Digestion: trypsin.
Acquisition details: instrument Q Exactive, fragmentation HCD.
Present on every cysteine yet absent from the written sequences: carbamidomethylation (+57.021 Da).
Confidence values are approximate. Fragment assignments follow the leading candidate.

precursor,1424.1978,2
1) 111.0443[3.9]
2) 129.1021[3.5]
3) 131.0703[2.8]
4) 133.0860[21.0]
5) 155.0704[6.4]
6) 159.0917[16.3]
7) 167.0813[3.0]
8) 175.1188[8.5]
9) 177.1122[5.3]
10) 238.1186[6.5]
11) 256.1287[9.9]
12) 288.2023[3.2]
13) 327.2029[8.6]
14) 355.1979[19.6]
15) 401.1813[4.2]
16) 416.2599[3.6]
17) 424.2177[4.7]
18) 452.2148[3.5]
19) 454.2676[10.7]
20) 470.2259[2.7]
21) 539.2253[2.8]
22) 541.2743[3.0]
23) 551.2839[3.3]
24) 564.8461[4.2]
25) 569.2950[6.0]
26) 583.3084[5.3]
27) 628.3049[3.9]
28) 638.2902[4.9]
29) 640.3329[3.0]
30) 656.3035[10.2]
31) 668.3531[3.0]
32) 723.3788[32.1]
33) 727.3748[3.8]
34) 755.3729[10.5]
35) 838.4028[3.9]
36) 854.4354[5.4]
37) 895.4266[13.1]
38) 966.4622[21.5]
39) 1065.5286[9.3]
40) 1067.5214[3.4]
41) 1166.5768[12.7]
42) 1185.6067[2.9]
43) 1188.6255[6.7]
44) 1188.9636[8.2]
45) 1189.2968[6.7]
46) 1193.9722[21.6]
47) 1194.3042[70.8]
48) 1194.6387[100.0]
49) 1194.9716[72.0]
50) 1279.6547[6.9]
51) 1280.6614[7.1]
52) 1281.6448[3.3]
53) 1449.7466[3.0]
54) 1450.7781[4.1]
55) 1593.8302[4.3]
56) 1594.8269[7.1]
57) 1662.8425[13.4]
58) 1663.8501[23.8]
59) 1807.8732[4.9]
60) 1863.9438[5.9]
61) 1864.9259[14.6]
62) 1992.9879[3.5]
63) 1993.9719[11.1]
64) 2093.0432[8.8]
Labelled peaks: nothing assigned
Top candidate: no reliable match
Precursor neutral mass: 2846.381 Da